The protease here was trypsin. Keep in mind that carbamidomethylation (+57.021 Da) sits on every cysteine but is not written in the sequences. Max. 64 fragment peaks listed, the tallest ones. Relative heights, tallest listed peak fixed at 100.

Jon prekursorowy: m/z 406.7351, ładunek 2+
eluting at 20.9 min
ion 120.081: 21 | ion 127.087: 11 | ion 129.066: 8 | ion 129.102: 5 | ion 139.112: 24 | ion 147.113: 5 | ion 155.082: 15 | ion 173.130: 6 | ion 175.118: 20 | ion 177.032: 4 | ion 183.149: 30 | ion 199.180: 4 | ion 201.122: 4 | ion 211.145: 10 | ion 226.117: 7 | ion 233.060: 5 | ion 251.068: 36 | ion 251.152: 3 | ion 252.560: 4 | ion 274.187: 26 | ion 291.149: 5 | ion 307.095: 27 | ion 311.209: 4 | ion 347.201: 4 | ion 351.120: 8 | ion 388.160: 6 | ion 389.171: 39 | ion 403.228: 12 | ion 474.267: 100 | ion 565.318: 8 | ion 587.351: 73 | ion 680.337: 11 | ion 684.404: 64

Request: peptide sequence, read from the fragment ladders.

The precursor ion (m/z 406.7351, charge 2+) has a neutral mass of 811.456 Da.

y series, reading in from the C-terminus, initial value water plus a proton (19.018):
y1 175.118: +156.100 = R
y2 274.187: +99.069 = V
y3 403.228: +129.041 = E
y4 474.267: +71.039 = A
y5 587.351: +113.084 = L/I
y6 684.404: +97.053 = P
From the final y ion to the full peptide (MH+): 128.06 = possibly Q, or A + G (order not shown)

b series from the N-terminal end, starting value H+ (1.007):
b ion 129.066: +128.059 = possibly Q, or A + G (order not shown)
b ion 226.117: +97.051 = P

These steps get as far as [gap 128.059]PLAEVR, leaving the gaps open. L = Leu or Ile.

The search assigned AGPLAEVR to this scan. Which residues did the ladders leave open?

- AG: calculated 128.059, observed 128.059
Calculated mass 811.455 Da; observed 811.456 Da.

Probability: 99%
Annotated peaks: 474.267 -> y4 | 587.351 -> y5 | 684.404 -> y6 | 183.149 -> int. PL-CO | 274.187 -> y2 | 175.118 -> y1 | 155.082 -> int. GP | 403.228 -> y3 | 127.087 -> int. GP-CO | 211.145 -> int. PL | 129.066 -> b2 | 226.117 -> b3